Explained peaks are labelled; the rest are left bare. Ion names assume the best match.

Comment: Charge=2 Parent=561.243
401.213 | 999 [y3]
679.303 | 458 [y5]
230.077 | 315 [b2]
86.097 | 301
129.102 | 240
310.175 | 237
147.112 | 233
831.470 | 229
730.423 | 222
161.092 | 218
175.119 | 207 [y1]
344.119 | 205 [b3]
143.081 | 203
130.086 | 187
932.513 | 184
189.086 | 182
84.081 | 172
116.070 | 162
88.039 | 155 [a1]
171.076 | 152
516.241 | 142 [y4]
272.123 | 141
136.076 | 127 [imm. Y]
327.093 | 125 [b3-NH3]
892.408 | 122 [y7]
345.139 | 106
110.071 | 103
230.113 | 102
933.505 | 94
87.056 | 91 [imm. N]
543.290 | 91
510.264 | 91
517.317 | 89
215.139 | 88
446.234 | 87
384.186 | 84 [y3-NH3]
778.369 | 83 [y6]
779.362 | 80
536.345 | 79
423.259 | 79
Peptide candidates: {"DNNVYDPER": 0.90}
Formula: C46H68N14O19
Theoretical neutral mass: 1120.4785 Da
Explained intensity: 43%
Cleavages seen: 6 of 8
Neutral mass: 1120.471 Da
Residues the ladder does not order: D1-N2, P7-E8
Apparently also in the isolation window: STTTGHLIYK, charge 2, m/z 560.80; its peaks: y1 147.112, b2 189.086, y2 310.175, y3 423.259, y4 536.345, y6 730.423, y7 831.470, y8 932.513

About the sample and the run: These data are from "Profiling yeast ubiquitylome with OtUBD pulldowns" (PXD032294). The sample comes from Saccharomyces cerevisiae. Sample details: material: whole cell lysate, affinity pulldown eluate; medium: YPD; time: mid-exponential phase. The sample was digested using trypsin. The instrument in this experiment was Q Exactive.